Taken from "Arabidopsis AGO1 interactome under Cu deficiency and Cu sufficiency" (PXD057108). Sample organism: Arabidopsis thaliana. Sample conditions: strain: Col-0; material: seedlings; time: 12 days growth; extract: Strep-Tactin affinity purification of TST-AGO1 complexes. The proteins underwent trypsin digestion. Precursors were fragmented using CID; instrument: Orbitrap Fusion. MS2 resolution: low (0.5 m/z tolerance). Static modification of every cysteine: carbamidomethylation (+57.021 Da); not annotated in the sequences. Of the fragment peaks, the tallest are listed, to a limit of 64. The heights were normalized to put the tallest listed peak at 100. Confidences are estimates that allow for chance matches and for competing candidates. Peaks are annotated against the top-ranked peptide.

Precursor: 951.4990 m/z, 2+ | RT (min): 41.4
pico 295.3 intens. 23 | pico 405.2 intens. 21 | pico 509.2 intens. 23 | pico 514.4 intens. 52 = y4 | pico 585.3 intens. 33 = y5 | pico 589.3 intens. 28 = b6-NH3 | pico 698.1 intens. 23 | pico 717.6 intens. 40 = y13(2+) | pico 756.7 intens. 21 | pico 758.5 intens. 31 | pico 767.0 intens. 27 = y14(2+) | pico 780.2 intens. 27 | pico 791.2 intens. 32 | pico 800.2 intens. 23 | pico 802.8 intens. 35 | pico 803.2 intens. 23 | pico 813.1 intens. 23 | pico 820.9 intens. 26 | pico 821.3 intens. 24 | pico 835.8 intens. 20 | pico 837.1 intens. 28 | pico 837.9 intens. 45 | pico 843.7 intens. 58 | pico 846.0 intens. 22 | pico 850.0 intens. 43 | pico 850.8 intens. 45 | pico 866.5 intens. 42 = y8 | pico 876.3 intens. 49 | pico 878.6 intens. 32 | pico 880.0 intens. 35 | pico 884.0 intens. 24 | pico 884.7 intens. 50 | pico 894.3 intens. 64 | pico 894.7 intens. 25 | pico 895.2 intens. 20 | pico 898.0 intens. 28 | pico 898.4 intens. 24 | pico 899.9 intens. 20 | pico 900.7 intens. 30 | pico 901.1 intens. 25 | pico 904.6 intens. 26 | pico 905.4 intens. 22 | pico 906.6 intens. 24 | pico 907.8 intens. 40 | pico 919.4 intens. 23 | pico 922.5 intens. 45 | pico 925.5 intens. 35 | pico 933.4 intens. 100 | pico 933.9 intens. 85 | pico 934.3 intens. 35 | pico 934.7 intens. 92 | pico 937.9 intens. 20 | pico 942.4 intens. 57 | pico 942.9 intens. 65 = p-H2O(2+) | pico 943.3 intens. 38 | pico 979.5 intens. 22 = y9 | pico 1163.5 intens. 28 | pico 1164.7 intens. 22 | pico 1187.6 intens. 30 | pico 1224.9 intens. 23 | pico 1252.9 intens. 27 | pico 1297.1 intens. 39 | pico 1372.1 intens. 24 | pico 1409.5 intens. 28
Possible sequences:
- QAAVVHSDDLPALAPQNR (0.90)
Modified residues: none
Elemental formula: C81H132N26O27
Calculated monoisotopic mass: 1900.9755 Da
Matched intensity: 14%
Cleavages seen: 6 of 17
Observed mass: 1900.983 Da
Stretches of unproven order: Q1-V4, H6-D9, P11-L13, P15-R18